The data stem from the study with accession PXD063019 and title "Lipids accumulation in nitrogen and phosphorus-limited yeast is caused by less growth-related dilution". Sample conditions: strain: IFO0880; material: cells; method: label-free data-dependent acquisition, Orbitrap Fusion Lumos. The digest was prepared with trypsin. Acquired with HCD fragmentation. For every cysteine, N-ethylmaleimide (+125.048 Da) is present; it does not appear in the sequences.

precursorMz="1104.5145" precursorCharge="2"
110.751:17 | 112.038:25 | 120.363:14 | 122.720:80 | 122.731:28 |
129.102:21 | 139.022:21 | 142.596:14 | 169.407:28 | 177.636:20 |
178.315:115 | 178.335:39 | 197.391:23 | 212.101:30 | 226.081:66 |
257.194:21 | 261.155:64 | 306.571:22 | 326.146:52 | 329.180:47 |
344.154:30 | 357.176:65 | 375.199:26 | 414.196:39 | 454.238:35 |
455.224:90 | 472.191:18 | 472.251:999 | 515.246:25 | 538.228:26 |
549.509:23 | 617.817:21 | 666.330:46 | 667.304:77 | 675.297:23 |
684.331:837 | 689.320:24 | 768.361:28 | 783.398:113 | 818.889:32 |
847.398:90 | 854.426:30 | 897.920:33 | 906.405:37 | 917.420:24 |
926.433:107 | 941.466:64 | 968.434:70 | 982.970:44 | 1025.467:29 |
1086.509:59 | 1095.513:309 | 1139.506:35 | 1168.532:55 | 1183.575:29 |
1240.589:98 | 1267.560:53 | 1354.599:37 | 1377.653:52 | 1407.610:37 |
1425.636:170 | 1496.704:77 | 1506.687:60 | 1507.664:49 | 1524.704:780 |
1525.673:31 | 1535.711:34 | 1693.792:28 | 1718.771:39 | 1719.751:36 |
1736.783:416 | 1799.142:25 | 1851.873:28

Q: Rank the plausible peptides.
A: (+42.01)-SNIGTGTGTHGNQSAVPDPNNK (99%)

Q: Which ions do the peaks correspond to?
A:
129.102  y1-H2O
212.101  internal PN
226.081  b2-H2O
261.155  y2
326.146  internal PNN
329.180  a3
357.176  b3
375.199  y3
414.196  b4
454.238  y4-H2O
455.224  y4-NH3
472.251  y4
515.246  b5
538.228  internal PDPNN
667.304  y6-NH3
684.331  y6
689.320  y13²⁺
768.361  y15²⁺
783.398  y7
818.889  y16²⁺
847.398  y17²⁺
854.426  y8
897.920  y18²⁺
917.420  b19²⁺
926.433  y19²⁺
941.466  y9
968.434  b10
982.970  y20²⁺
1025.467  b11
1095.513  p-H2O²⁺
1139.506  b12
1183.575  y11
1240.589  y12
1267.560  b13
1354.599  b14
1377.653  y13
1407.610  b15-H2O
1425.636  b15
1496.704  a16
1506.687  b16-H2O
1507.664  b16-NH3
1524.704  b16
1535.711  y15
1693.792  y17
1718.771  b18-H2O
1719.751  b18-NH3
1736.783  b18
1851.873  y19

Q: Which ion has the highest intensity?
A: The ion observed at m/z 472.251 is y4. It represents the last 4 residues (PNNK), charge 1+.

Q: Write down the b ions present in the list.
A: b3, b4, b5, b10, b11, b12, b13, b14, b15, b16, b18 and b19.